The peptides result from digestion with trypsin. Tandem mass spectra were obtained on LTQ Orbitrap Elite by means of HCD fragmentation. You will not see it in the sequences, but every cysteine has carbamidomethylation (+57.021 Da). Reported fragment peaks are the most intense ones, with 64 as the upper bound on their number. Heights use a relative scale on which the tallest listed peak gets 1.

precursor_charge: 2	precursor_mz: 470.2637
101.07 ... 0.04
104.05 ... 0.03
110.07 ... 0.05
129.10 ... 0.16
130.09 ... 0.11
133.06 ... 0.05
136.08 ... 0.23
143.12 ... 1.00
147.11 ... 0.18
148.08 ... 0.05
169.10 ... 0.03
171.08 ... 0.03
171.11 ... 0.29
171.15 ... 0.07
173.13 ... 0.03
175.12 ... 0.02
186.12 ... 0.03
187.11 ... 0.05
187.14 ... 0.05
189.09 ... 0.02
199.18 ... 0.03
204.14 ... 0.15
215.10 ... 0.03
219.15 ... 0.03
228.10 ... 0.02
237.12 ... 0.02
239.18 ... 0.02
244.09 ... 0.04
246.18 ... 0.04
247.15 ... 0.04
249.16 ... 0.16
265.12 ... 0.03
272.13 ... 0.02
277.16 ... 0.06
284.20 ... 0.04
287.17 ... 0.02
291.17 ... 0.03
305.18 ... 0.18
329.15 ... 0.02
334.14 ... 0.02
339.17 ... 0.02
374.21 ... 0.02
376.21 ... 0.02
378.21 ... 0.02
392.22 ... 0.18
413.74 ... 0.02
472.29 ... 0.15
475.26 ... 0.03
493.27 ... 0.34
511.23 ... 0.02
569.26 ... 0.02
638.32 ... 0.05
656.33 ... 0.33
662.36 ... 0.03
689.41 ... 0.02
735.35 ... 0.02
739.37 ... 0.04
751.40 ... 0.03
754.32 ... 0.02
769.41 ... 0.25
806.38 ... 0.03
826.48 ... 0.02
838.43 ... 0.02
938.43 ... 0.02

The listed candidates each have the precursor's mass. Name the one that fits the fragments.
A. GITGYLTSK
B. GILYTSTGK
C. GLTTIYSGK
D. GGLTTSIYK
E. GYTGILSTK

B, i.e. GILYTSTGK. Ion types: b and y; matched: 3 for A, 9 for B, 5 for C, 1 for D and 1 for E.

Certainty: very high
Peak assignments: 129.10 -> y(1)-H2O, 130.09 -> y(1)-NH3, 136.08 -> imm Y, 143.12 -> a(2), 147.11 -> y(1), 171.08 -> TS-H2O internal, 171.11 -> b(2), 186.12 -> y(2)-H2O, 187.11 -> y(2)-NH3, 189.09 -> TS internal, 204.14 -> y(2), 237.12 -> YT-CO internal, 249.16 -> LY-CO internal, 265.12 -> YT internal, 277.16 -> LY internal, 284.20 -> b(3), 287.17 -> y(3)-H2O, 305.18 -> y(3), 374.21 -> y(4)-H2O, 376.21 -> y(7)-H2O++, 378.21 -> LYT internal, 392.22 -> y(4), 475.26 -> y(5)-H2O, 493.27 -> y(5), 638.32 -> y(6)-H2O, 656.33 -> y(6), 751.40 -> y(7)-H2O, 769.41 -> y(7)